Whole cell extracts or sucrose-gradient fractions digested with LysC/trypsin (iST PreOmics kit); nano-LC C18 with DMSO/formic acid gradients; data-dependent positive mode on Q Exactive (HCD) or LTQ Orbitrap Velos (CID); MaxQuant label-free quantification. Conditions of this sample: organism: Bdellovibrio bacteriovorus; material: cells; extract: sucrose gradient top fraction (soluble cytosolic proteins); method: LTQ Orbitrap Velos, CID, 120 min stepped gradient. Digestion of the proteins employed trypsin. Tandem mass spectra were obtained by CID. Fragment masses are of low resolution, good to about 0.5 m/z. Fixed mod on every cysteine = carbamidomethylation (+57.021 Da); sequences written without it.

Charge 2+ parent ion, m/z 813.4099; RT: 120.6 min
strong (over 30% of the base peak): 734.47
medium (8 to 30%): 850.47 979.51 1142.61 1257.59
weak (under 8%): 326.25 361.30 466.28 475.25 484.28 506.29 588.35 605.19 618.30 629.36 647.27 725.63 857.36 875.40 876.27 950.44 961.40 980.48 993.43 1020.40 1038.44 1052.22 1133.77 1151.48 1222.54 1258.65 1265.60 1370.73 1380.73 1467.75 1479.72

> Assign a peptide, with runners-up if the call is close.
ASPIDYEVYLNDVK
ID confidence: firm, 99%

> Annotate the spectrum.
734.47 (y12^2); 1257.59 (y10); 979.51 (y8); 850.47 (y7); 1142.61 (y9); 875.40 (b8); 588.35 (y5); 475.25 (y4); 1151.48 (b10); 1038.44 (b9); 1479.72 (b13); 857.36 (b8-18); 647.27 (b6); 1265.60 (b11); 466.28 (b5-18); 1258.65 (y10 M+1); 876.27 (b8 M+1); 484.28 (b5); 980.48 (y8 M+1)

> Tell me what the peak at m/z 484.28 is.
m/z 484.28 is due to b5, that is, the first 5 residues (ASPID), charge 1+.

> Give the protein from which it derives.
Osmotically inducible protein C (yhfA, Q6ML55, Bdellovibrio bacteriovorus), residues 126 to 139.